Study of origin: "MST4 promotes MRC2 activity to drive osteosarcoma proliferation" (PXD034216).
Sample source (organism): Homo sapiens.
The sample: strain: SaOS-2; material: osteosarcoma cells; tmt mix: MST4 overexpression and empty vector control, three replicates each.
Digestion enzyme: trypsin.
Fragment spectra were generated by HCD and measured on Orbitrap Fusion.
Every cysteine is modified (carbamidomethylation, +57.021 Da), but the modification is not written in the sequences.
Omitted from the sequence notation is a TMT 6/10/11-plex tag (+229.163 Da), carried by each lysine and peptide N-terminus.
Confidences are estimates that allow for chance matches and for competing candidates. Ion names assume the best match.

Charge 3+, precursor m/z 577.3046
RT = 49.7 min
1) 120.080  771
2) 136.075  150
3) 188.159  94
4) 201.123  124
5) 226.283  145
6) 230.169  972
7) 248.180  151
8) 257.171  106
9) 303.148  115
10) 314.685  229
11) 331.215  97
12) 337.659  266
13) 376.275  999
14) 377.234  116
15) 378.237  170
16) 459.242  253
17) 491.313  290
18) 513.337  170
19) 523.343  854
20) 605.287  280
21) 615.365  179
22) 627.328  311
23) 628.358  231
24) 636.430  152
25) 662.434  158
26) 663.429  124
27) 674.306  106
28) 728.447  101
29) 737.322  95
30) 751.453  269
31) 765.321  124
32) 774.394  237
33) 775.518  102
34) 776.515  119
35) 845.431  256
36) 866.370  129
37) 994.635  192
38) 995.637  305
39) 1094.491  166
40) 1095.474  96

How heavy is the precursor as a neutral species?
First m/z − 1.00728, then × 3: 1728.892 Da.

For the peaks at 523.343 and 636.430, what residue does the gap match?
They sit 113.087 apart, and that matches leucine or isoleucine (L/I) (residue mass 113.084).

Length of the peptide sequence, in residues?
10 residues in total.

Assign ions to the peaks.
- 120.080: imm(F)
- 230.169: tag ion
- 331.215: b1
- 376.275: y1
- 523.343: y2
- 605.287: b3
- 636.430: y3
- 737.322: a4
- 751.453: y4
- 765.321: b4
- 866.370: b5
- 1094.491: b7

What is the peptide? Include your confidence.
TCNCTLDIFK (prob. 99%)